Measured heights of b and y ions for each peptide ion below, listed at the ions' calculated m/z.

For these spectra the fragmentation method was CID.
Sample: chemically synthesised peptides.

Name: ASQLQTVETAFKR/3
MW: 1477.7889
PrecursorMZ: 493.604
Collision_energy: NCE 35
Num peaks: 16
159.076 7 b2
287.135 11 b3
311.687 8 y5^2
400.219 13 b4
450.282 3 y3
476.267 42 y8^2
521.319 1 y4
528.278 3 b5
540.296 88 y9^2
596.838 92 y10^2
622.367 3 y5
629.325 1 b6
652.846 24 b12^2
660.867 100 y11^2
704.383 28 y12^2
751.410 4 y6

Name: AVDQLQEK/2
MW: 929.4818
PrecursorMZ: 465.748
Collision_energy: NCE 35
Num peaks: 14
147.113 2 y1
171.113 19 b2
276.155 15 y2
286.140 6 b3
380.695 9 y6^2
404.214 16 y3
414.198 5 b4
430.230 4 y7^2
517.298 10 y4
527.282 12 b5
645.357 11 y5
655.341 14 b6
760.384 100 y6
784.384 7 b7

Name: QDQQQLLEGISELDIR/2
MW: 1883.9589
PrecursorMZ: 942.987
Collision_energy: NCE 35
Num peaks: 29
288.203 13 y2
372.151 3 b3
403.230 10 y3
500.210 4 b4
516.314 11 y4
628.269 4 b5
645.357 13 y5
732.389 100 y6
741.353 6 b6
757.415 1 y13^2
821.444 7 y14^2
845.473 11 y7
854.437 11 b7
878.957 5 y15^2
902.494 84 y8
983.479 15 b8
1031.537 59 y9
1040.501 5 b9
1144.621 52 y10
1153.585 31 b10
1240.617 4 b11
1257.705 23 y11
1369.659 5 b12
1385.763 11 y12
1482.743 6 b13
1513.822 5 y13
1597.770 8 b14
1641.881 1 y14
1710.854 4 b15

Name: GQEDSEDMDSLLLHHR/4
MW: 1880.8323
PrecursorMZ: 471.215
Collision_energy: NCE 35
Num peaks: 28
175.119 2 y1
186.087 7 b2
281.664 1 y4^2
292.512 1 y7^3
312.178 1 y2
315.130 12 b3
330.854 6 y8^3
338.206 6 y5^2
374.534 25 y9^3
394.748 9 y6^2
412.877 49 y10^3
430.157 12 b4
438.264 35 y7^2
449.237 4 y3
455.891 5 y11^3
484.902 4 y12^3
495.778 89 y8^2
517.189 13 b5
523.244 7 y13^3
561.298 62 y9^2
562.321 11 y4
566.258 33 y14^3
618.811 100 y10^2
646.231 12 b6
675.405 2 y5
683.333 5 y11^2
726.849 2 y12^2
761.258 36 b7

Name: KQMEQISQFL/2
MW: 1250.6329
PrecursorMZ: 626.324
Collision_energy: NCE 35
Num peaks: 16
279.170 37 y2
379.697 13 b6^2
388.201 3 b3
407.229 10 y3
487.242 3 b8^2
494.261 47 y4
517.244 17 b4
560.776 100 b9^2
607.345 13 y5
645.302 13 b5
735.404 7 y6
758.387 87 b6
845.419 20 b7
864.446 7 y7
973.477 60 b8
1120.546 7 b9

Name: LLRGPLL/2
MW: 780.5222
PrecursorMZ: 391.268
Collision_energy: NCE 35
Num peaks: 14
132.102 25 y1
227.175 8 b2
245.186 3 y2
269.179 3 b5^2
325.721 59 b6^2
334.726 2 y6^2
342.239 2 y3
383.277 10 b3
399.260 2 y4
440.298 2 b4
537.351 19 b5
555.361 35 y5
650.435 100 b6
668.445 8 y6

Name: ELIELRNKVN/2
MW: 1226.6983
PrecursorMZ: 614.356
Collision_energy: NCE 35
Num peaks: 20
243.134 44 b2
315.688 2 y5^2
356.218 14 b3
360.224 2 y3
372.230 20 y6^2
377.727 2 b6^2
436.751 32 y7^2
474.267 2 y4
485.261 26 b4
493.293 100 y8^2
548.330 5 b9^2
549.835 40 y9^2
598.345 19 b5
630.368 81 y5
743.452 73 y6
754.446 2 b6
868.489 2 b7
872.495 86 y7
985.579 34 y8
996.584 1 b8

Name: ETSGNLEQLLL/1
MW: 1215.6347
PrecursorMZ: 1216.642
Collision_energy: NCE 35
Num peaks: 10
486.329 3 y4
602.278 6 b6
615.371 3 y5
731.321 4 b7
842.498 9 y7
859.379 13 b8
899.520 2 y8
972.463 48 b9
986.552 4 y9
1085.547 100 b10

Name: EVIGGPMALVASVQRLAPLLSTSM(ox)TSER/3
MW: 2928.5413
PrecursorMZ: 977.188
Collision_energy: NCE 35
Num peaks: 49
342.202 1 b3
391.194 2 y3
399.224 1 b4
456.245 2 b5
492.241 3 y4
570.782 1 y10^2
619.308 21 y11^2
639.277 4 y5
684.339 2 b7
726.309 13 y6
754.916 5 b15^2
755.376 6 b8
789.419 5 y14^2
811.458 5 b16^2
827.356 12 y7
846.977 8 b17^2
853.449 7 y15^2
868.460 6 b9
895.503 9 b18^2
902.983 4 y16^2
914.388 27 y8
946.499 15 y17^2
952.045 6 b19^2
967.528 3 b10
982.018 1 y18^2
1008.587 3 b20^2
1027.472 9 y9
1031.552 22 y19^2
1038.565 4 b11
1052.103 3 b21^2
1088.094 29 y20^2
1102.627 3 b22^2
1123.612 13 y21^2
1125.597 3 b12
1140.557 3 y10
1146.143 6 b23^2
1189.133 5 y22^2
1219.661 7 b24^2
1224.666 2 b13
1237.609 100 y11
1266.170 22 y24^2
1270.185 1 b25^2
1294.680 58 y25^2
1308.646 7 y12
1313.701 2 b26^2
1351.222 33 y26^2
1352.724 26 b14
1421.730 1 y13
1692.947 5 b17

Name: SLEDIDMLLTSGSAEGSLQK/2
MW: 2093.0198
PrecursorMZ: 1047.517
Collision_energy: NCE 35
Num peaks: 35
388.255 7 y3
445.193 4 b4
475.287 8 y4
532.309 31 y5
558.277 7 b5
661.352 24 y6
673.304 7 b6
732.389 29 y7
768.882 5 y15^2
804.344 18 b7
819.421 44 y8
825.424 2 y16^2
876.442 98 y9
882.938 4 y17^2
917.428 40 b8
947.459 7 y18^2
963.474 89 y10
1004.001 3 y19^2
1030.513 72 b9
1064.522 100 y11
1131.560 28 b10
1177.606 68 y12
1218.592 13 b11
1275.614 4 b12
1290.690 22 y13
1362.646 11 b13
1421.730 10 y14
1433.683 8 b14
1536.757 16 y15
1562.725 17 b15
1619.747 7 b16
1649.841 2 y16
1706.779 4 b17
1819.863 2 b18
1947.922 5 b19

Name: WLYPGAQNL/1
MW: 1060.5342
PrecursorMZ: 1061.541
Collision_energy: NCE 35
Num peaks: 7
445.241 1 y4
502.262 2 y5
599.315 100 y6
688.345 6 b6
762.378 47 y7
816.404 5 b7
930.447 18 b8

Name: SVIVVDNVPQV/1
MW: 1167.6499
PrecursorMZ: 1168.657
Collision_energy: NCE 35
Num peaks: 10
399.260 2 b4
498.329 4 b5
613.356 2 b6
671.336 1 y6
727.398 13 b7
770.404 2 y7
826.467 100 b8
869.473 2 y8
982.557 2 y9
1051.578 4 b10